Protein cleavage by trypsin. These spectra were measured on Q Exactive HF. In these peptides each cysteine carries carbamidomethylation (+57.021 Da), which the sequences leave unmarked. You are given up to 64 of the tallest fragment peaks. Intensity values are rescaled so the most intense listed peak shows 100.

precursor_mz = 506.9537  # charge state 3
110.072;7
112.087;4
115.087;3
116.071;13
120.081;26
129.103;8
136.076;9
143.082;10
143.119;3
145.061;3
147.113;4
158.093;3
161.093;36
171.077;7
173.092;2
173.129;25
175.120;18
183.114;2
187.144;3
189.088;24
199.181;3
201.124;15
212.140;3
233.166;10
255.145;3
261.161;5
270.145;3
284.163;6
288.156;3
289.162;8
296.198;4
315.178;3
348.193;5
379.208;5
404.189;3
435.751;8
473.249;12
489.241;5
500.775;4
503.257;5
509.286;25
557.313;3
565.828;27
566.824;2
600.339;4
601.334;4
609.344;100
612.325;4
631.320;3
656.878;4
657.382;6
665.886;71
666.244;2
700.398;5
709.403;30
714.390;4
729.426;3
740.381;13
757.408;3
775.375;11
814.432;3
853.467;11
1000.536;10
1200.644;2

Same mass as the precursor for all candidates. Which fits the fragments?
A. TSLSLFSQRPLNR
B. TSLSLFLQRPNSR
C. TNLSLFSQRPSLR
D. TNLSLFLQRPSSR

Option: B; peptide: TSLSLFLQRPNSR.

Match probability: 0.99
Ions assigned: [(609.344, "y10^2"), (665.886, "y11^2"), (161.093, "a2"), (709.403, "y12^2"), (565.828, "y9^2"), (120.081, "imm F"), (509.286, "y8^2"), (173.129, "internal SL-CO"), (189.088, "b2"), (175.120, "y1"), (201.124, "internal SL"), (740.381, "y6-NH3"), (473.249, "y4"), (853.467, "y7-NH3"), (1000.536, "y8-NH3"), (233.166, "internal LF-CO"), (435.751, "y7^2"), (171.077, "b2-H2O"), (284.163, "b3-H2O"), (657.382, "y11-H2O^2 13C"), (700.398, "y12-H2O^2"), (261.161, "internal LF"), (348.193, "internal SLF"), (379.208, "y6^2"), (112.087, "imm R-NH3"), (612.325, "y5-NH3"), (500.775, "y8-NH3^2"), (600.339, "y10-H2O^2"), (656.878, "y11-H2O^2"), (557.313, "y9-NH3^2"), (757.408, "y6"), (158.093, "y1-NH3"), (315.178, "y5^2"), (288.156, "internal SLS"), (270.145, "internal SLS-H2O"), (183.114, "internal SL-H2O"), (1200.644, "y10-NH3")]